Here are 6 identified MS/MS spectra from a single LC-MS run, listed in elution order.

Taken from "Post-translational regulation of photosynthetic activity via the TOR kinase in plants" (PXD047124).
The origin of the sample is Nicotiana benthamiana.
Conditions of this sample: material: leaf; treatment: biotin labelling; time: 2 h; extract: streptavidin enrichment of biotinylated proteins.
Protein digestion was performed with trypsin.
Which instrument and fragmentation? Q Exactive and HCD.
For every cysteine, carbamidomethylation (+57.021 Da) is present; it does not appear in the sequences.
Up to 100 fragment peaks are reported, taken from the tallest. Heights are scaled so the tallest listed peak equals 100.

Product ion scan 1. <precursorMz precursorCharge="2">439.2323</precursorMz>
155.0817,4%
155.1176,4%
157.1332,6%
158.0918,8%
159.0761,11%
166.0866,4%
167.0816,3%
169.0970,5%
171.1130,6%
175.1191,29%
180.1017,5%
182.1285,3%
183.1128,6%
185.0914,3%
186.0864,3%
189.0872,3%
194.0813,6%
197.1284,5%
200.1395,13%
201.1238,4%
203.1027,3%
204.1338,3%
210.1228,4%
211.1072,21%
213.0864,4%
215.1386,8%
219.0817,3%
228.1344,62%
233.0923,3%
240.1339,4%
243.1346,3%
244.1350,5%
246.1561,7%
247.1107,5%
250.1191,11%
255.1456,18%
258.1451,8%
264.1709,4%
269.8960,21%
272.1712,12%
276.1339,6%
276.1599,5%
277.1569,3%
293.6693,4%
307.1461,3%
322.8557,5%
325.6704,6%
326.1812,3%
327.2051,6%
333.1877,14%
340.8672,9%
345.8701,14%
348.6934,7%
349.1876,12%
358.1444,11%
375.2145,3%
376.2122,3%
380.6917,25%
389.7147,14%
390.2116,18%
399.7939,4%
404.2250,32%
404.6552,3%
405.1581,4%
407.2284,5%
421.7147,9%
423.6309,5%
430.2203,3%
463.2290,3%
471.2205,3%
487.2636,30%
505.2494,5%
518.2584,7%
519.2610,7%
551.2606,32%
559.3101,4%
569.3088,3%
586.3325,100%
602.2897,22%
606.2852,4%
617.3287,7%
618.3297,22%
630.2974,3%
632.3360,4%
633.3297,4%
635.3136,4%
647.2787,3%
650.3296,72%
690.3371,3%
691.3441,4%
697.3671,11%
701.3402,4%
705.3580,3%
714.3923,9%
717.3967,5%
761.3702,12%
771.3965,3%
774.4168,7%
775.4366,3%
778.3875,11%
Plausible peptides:
1. VQVM[Oxidation]ASAR | 99%
Explained intensity: 50% | Backbone bonds with an ion: 7 of 7
Labelled peaks:
mz,ion
158.09,y(1)-NH3
175.12,y(1)
200.14,a(2)
210.12,b(2)-H2O
211.11,b(2)-NH3
228.13,b(2)
244.14,y(5)-CH4SO²⁺
246.16,y(2)
276.13,y(5)²⁺
293.67,y(6)-CH4SO²⁺
325.67,y(6)²⁺
327.21,b(3)
333.19,y(3)
380.69,y(7)-H2O²⁺
404.23,y(4)
487.26,y(5)-CH4SO
551.26,y(5)
586.33,y(6)-CH4SO
650.33,y(6)
714.39,y(7)-CH4SO
778.39,y(7)

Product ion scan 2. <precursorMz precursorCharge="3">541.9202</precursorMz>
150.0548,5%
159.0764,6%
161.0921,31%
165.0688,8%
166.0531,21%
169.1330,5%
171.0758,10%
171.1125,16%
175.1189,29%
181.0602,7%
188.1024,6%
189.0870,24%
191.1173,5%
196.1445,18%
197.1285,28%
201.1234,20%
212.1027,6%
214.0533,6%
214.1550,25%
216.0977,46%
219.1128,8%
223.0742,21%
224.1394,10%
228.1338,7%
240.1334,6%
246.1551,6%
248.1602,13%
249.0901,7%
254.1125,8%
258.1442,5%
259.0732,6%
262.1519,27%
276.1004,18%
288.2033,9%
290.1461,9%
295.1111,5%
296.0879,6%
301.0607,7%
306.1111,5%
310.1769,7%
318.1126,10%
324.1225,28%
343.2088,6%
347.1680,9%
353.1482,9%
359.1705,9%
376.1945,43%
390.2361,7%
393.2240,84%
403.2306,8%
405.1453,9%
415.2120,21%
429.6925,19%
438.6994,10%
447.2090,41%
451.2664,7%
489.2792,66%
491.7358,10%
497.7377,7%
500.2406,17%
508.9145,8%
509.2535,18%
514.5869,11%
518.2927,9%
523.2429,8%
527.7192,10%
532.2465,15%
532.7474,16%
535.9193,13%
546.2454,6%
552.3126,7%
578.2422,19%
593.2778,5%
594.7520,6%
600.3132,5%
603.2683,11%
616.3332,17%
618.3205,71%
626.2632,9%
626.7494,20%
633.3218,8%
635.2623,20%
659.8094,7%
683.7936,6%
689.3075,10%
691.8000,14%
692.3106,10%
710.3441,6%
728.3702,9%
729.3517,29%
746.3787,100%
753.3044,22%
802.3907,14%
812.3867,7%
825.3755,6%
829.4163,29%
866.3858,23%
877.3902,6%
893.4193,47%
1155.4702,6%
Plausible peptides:
1. QIINTCM[Oxidation]NDQKDK | 90%
Explained intensity: 16% | Backbone bonds with an ion: 8 of 12
Labelled peaks:
mz,ion
214.16,a(2)
224.14,b(2)-H2O
390.24,y(3)
438.70,y(7)-H2O²⁺
451.27,b(4)-H2O
518.29,y(4)
527.72,y(8)²⁺
535.92,prec-H2O³⁺
546.25,y(9)-CH4SO²⁺
552.31,b(5)-H2O
578.24,y(9)²⁺
603.27,y(10)-CH4SO²⁺
626.26,y(10)-H2O²⁺
626.75,y(10)-NH3²⁺
633.32,y(5)
635.26,y(10)²⁺
659.81,y(11)-CH4SO²⁺
691.80,y(11)²⁺
729.35,y(6)-H2O
877.39,b(7)
1155.47,y(9)
Apparently also in the isolation window: STM[Oxidation]QELNSR (2+), giving y(1) 175.12, b(2) 189.09, y(2) 262.15, y(3) 376.19, y(4) 489.28, y(5) 618.32, y(6) 746.38, y(7) 893.42

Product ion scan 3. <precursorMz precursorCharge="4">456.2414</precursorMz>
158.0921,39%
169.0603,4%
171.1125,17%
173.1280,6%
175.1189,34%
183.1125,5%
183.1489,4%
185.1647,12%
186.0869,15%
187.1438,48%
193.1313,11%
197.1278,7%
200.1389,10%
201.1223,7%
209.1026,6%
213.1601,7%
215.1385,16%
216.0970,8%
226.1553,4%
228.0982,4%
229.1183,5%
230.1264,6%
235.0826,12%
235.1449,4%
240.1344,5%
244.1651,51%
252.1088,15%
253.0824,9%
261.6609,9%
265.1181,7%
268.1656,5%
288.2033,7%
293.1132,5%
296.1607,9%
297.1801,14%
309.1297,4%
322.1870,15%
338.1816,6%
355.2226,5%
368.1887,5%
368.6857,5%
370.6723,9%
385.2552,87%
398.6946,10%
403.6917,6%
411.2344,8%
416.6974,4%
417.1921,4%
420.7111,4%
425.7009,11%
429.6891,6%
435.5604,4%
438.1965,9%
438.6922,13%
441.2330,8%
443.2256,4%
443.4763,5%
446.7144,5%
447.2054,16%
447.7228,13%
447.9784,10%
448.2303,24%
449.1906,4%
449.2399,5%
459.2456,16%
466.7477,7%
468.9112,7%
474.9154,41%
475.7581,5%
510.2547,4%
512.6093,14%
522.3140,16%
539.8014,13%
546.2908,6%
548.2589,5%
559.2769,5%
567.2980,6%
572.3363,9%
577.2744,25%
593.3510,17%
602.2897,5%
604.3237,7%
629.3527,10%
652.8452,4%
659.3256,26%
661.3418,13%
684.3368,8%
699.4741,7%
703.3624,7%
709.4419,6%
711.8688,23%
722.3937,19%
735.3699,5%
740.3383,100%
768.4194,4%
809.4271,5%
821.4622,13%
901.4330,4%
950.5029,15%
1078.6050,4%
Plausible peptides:
1. NATLTNEKEVEAHPIR | 99%
Explained intensity: 38% | Backbone bonds with an ion: 14 of 15
Labelled peaks:
mz,ion
158.09,a(2)
169.06,b(2)-NH3
175.12,y(1)
186.09,b(2)
193.13,y(3)²⁺
261.66,y(4)²⁺
288.20,y(2)
297.18,y(5)²⁺
385.26,y(3)
411.23,y(7)²⁺
441.23,y(11)³⁺
466.75,y(8)-H2O²⁺
474.92,y(12)³⁺
475.76,y(8)²⁺
512.61,y(13)³⁺
522.31,y(4)
539.80,y(9)²⁺
546.29,y(14)³⁺
593.35,y(5)
604.32,y(10)²⁺
661.34,y(11)²⁺
703.36,y(12)-NH3²⁺
711.87,y(12)²⁺
722.39,y(6)
821.46,y(7)
950.50,y(8)
1078.61,y(9)

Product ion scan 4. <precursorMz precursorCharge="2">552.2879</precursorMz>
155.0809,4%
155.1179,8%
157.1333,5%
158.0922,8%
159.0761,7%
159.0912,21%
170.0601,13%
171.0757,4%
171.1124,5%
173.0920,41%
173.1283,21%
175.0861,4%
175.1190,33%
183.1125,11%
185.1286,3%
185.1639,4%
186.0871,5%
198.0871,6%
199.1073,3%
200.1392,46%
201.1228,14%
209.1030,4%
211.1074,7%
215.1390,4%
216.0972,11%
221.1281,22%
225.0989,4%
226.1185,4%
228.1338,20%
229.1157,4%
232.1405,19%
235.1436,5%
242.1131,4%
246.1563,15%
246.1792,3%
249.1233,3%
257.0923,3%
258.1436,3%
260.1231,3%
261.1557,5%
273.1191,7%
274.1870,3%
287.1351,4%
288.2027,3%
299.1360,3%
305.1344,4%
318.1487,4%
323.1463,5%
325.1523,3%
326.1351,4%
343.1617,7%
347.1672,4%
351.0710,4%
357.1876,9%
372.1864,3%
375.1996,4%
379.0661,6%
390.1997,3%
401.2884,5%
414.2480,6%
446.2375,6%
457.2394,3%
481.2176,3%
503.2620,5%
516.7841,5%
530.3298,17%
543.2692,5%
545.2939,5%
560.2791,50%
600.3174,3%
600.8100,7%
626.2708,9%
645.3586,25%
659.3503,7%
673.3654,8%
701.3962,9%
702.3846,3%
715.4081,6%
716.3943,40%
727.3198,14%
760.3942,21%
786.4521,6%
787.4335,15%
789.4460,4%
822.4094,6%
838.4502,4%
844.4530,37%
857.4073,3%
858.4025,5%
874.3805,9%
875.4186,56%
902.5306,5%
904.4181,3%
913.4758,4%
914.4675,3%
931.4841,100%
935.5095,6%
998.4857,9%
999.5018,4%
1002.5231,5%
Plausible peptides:
1. TASGAADELLR | 99%
Explained intensity: 36% | Backbone bonds with an ion: 10 of 10
Labelled peaks:
mz,ion
155.08,b(2)-H2O
158.09,y(1)-NH3
173.09,b(2)
175.12,y(1)
198.09,ASG-H2O internal
216.10,ASG internal
242.11,b(3)-H2O
260.12,b(3)
287.14,ASGA internal
288.20,y(2)
299.14,b(4)-H2O
401.29,y(3)
457.24,y(9)-H2O²⁺
530.33,y(4)
645.36,y(5)
716.39,y(6)
787.43,y(7)
844.45,y(8)
913.48,y(9)-H2O
931.48,y(9)
1002.52,y(10)

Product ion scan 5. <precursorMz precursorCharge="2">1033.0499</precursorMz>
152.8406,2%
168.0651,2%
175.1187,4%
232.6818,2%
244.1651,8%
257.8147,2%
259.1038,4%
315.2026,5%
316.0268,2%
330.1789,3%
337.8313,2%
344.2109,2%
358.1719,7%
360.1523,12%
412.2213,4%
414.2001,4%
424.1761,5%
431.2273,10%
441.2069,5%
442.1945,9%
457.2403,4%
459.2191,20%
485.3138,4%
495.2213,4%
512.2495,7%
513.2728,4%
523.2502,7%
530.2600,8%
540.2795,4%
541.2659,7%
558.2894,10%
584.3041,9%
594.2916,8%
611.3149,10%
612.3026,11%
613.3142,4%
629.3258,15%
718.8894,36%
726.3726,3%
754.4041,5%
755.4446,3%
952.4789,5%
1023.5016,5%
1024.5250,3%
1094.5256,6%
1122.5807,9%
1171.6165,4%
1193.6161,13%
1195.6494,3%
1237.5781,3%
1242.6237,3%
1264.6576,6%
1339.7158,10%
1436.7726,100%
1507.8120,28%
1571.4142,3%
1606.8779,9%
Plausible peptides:
1. TSGNVVAPPASESLGNVAVAPK | 90%
Explained intensity: 71% | Backbone bonds with an ion: 10 of 21
Labelled peaks:
mz,ion
244.17,y(2)
259.10,SGN internal
315.20,y(3)
358.17,SGNV internal
360.15,b(4)
431.23,a(5)
441.21,b(5)-H2O
442.19,b(5)-NH3
459.22,b(5)
485.31,y(5)
540.28,b(6)-H2O
541.27,b(6)-NH3
558.29,b(6)
611.31,b(7)-H2O
612.30,b(7)-NH3
613.31,y(13)-NH3²⁺
629.33,b(7)
718.89,y(15)²⁺
726.37,b(8)
754.40,y(16)²⁺
755.44,y(8)
1024.53,prec-NH3²⁺
1171.62,y(12)
1339.72,y(14)
1436.77,y(15)
1507.81,y(16)
1606.88,y(17)

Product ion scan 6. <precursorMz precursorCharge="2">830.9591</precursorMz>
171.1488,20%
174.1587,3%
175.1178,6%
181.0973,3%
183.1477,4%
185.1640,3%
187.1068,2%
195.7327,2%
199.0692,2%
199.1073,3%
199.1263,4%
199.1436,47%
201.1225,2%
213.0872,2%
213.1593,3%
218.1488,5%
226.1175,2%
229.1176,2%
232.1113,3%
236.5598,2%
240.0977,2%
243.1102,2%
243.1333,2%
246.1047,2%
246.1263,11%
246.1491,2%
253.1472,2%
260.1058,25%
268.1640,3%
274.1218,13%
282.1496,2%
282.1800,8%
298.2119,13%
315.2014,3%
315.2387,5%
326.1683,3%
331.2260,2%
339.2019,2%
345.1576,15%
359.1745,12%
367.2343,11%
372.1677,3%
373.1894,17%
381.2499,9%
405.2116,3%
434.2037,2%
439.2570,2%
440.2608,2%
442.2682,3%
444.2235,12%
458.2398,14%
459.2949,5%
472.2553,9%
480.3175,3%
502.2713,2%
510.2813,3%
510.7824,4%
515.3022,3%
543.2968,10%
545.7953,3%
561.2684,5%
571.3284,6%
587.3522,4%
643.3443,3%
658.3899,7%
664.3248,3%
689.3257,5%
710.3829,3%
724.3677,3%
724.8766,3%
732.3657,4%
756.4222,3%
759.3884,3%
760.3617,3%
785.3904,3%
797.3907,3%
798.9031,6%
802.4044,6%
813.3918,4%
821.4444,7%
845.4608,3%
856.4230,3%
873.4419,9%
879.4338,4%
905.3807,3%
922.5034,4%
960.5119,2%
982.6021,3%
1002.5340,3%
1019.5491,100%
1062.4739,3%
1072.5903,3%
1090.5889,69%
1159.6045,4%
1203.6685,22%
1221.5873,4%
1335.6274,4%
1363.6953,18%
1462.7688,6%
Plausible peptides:
1. VVVCIAPTYAQQLAK | 99%
Explained intensity: 70% | Backbone bonds with an ion: 11 of 14
Labelled peaks:
mz,ion
171.15,a(2)
181.10,PT-H2O internal
199.11,PT internal
199.14,b(2)
201.12,y(2)-NH3
218.15,y(2)
232.11,VC-CO internal
246.13,CI-CO internal
260.11,VC internal
274.12,CI internal
282.18,IAP internal
298.21,b(3)
345.16,CIA internal
359.17,VVC internal
373.19,VCI internal
442.27,y(4)-NH3
444.22,VCIA internal
458.24,b(4)
459.29,y(4)
472.26,VVCI internal
510.28,y(9)²⁺
545.80,y(10)²⁺
561.27,PTYAQ internal
571.33,b(5)
587.35,y(5)
658.39,y(6)
689.33,PTYAQQ internal
821.44,y(7)
922.50,y(8)
1002.53,y(9)-NH3
1019.55,y(9)
1072.59,y(10)-H2O
1090.59,y(10)
1203.67,y(11)
1363.70,y(12)
1462.77,y(13)